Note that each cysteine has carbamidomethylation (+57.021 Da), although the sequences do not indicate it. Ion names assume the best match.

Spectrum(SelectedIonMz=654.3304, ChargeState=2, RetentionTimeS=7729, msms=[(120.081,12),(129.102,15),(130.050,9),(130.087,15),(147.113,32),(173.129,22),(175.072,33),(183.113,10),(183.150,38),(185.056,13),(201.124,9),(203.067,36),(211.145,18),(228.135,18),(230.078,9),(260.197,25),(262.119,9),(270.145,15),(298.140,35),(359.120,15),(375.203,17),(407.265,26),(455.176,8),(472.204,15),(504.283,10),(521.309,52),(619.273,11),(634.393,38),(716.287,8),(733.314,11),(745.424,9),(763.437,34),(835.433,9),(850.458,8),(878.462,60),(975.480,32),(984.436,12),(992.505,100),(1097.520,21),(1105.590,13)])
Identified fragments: 120.081: imm. F | 129.102: y1-H2O | 130.087: y1-NH3 | 147.113: y1 | 173.129: internal SL-CO | 175.072: a2 | 183.113: internal SL-H2O | 185.056: b2-H2O | 201.124: internal SL | 203.067: b2 | 228.135: internal LN | 230.078: internal ND | 260.197: y2 | 262.119: internal NF | 298.140: b3-H2O | 359.120: internal NDE | 375.203: internal INF | 407.265: y3 | 472.204: internal LNDE | 504.283: y4-NH3 | 521.309: y4 | 634.393: y5 | 745.424: y6-H2O | 763.437: y6 | 878.462: y7 | 975.480: y8-NH3 | 992.505: y8 | 1105.590: y9
Top hit: DSLNDEINFLK
Certainty: confident, 99%
PTMs: none | Molecular formula: C57H90N14O21 | Theoretical neutral mass: 1306.6405 Da | Error: +4.4 ppm | Bonds covered: 9 of 10 | Protein's organism: Homo sapiens | Precursor neutral mass: 1306.646 Da | Order taken from the database: D1-S2

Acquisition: This one is from Homo sapiens. Conditions of this sample: material: stimulated saliva; extract: LysC and trypsin digest; method: nano-LC C18 reversed phase, Q Exactive HF, top12 DDA HCD. The method of fragmentation was HCD.